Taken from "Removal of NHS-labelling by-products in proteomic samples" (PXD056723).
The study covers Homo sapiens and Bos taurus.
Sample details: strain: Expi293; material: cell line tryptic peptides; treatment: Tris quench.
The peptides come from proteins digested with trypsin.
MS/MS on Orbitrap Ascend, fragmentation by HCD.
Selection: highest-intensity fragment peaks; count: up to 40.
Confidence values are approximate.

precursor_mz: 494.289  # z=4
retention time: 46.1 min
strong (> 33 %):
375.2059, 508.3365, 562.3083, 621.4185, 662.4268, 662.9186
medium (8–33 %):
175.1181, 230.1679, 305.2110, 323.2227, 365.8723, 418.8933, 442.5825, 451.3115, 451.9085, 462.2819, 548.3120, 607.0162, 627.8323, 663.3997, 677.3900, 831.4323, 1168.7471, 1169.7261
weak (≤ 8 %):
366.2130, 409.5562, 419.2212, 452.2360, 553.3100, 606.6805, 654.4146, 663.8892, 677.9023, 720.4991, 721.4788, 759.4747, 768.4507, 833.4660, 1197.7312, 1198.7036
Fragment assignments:
- 451.3115: y1
- 508.3365: y2
- 621.4185: y3
- 720.4991: y4
- 323.2227: b3 2+
- 562.3083: b7 2+
- 375.2059: b7 3+
- 627.8323: b8 2+
- 418.8933: b8 3+
- 451.9085: b9 3+
- 553.3100: b7-H2O 2+
- 305.2110: whole tag
First choice: [+304.2071]-LRAEPDHMVLGK[+304.2071], secure, 99%
Modified residues: a TMTpro tag on the N-terminus and a TMTpro tag on K12; Monoisotopic mass: 1973.1377 Da; Bond coverage: 6 of 11; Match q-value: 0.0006; Neutral mass: 1973.127 Da; Order not shown by the fragments: L1-A3, E4-H7